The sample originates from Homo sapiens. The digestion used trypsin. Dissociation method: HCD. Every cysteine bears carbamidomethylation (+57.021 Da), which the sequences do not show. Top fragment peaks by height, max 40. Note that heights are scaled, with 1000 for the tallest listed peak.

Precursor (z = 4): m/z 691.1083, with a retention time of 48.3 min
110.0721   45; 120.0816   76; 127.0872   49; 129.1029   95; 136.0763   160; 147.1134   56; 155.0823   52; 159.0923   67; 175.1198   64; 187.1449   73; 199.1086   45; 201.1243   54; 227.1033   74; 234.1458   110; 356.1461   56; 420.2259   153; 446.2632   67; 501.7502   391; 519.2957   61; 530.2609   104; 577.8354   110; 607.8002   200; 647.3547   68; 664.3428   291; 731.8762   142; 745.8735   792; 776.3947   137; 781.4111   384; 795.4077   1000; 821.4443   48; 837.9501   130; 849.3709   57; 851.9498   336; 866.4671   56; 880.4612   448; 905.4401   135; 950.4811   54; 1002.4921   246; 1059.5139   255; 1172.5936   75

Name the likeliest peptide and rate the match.
AGRGEGGASSLRDLYVLGPEEQVWSK
Est. probability: 99%
Alternative assignments: none in contention

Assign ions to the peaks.
int GP-CO at 127.0872; y1-H2O at 129.1029; imm. Y at 136.0763; y1 at 147.1134; int GP at 155.0823; imm. W at 159.0923; int PE-CO at 199.1086; int SL at 201.1243; int PE at 227.1033; y2 at 234.1458; int PEE at 356.1461; y3 at 420.2259; y8^2+ at 501.7502; y4 at 519.2957; y9^2+ at 530.2609; b13^2+ at 607.8002; y5 at 647.3547; b14^2+ at 664.3428; b15^2+ at 745.8735; y6 at 776.3947; b16^2+ at 795.4077; b17^2+ at 851.9498; b18^2+ at 880.4612; y7 at 905.4401; y8 at 1002.4921; y9 at 1059.5139; y10 at 1172.5936